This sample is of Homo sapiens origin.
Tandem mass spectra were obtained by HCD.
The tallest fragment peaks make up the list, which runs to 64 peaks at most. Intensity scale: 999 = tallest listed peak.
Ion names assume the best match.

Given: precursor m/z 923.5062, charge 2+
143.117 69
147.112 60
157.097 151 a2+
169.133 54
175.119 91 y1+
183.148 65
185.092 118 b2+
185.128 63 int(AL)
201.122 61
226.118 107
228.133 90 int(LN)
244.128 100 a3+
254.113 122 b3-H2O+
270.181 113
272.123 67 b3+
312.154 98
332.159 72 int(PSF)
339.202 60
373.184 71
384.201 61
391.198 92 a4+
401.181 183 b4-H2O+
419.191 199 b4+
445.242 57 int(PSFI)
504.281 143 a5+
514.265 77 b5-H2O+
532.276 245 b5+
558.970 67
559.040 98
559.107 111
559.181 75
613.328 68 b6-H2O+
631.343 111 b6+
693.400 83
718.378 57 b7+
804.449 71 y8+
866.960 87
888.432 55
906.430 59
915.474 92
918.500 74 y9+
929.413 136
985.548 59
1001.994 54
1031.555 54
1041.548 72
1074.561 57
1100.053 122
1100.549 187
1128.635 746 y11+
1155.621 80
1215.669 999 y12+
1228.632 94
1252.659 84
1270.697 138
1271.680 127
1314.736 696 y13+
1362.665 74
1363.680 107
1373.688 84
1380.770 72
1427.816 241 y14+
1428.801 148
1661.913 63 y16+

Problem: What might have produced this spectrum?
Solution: SPSFIVSPLNSSSALALR [99%]

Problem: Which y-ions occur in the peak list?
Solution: y1, y8, y9, y11, y12, y13, y14 and y16.

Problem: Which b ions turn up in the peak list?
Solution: b2, b3, b4, b5, b6 and b7.

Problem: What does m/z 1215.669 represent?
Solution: You are looking at y12+ at m/z 1215.669, which corresponds to the last 12 residues (SPLNSSSALALR), charge 1+.

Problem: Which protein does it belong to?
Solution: Guanine nucleotide-binding protein-like 3 (GNL3, Q9BVP2), residues 306 to 323.